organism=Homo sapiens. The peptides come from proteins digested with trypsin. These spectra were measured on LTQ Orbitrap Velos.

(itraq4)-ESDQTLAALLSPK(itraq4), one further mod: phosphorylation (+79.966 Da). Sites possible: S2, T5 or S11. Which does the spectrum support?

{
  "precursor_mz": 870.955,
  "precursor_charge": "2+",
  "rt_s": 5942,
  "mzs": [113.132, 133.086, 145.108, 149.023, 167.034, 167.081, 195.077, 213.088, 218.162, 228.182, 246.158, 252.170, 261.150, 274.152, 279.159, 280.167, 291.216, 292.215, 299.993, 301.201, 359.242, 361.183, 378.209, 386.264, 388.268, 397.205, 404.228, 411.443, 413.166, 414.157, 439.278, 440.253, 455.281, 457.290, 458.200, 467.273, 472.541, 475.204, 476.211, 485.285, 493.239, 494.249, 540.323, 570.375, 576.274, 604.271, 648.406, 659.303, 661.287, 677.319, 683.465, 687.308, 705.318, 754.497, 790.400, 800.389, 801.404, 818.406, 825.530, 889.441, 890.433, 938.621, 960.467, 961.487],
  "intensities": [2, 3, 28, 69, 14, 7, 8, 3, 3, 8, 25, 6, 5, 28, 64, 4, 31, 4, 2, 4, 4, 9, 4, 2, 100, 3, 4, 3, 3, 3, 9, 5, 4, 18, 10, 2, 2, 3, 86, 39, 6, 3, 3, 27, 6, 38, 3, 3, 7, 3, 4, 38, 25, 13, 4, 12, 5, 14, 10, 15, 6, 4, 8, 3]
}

The peptide is (itraq4)-ESDQTLAALLS(ph)PK(itraq4), with the modification on S11. What is seen for b5+ at 705.318, b6+ at 818.406 and b7+ at 889.441 fits S11 and does not fit T5. Placement on S11 fits b3+ at 476.211, b4+ at 604.271 and b5+ at 705.318; placement on S2 does not.

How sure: 99%
Explained peaks: 291.216 y1+ | 388.268 y2+ | 274.152 b1+ | 361.183 b2+ | 476.211 b3+ | 604.271 b4+ | 705.318 b5+ | 818.406 b6+ | 889.441 b7+ | 457.290 y3-H3PO4+ | 570.375 y4-H3PO4+ | 683.465 y5-H3PO4+ | 754.497 y6-H3PO4+ | 825.530 y7-H3PO4+ | 938.621 y8-H3PO4+ | 458.200 b3-H2O+ | 687.308 b5-H2O+ | 800.389 b6-H2O+ | 246.158 a1+ | 576.274 a4+ | 677.319 a5+ | 790.400 a6+ | 145.108 whole tag | 292.215 y1+ isotope | 801.404 b6-H2O+ isotope | 890.433 b7+ isotope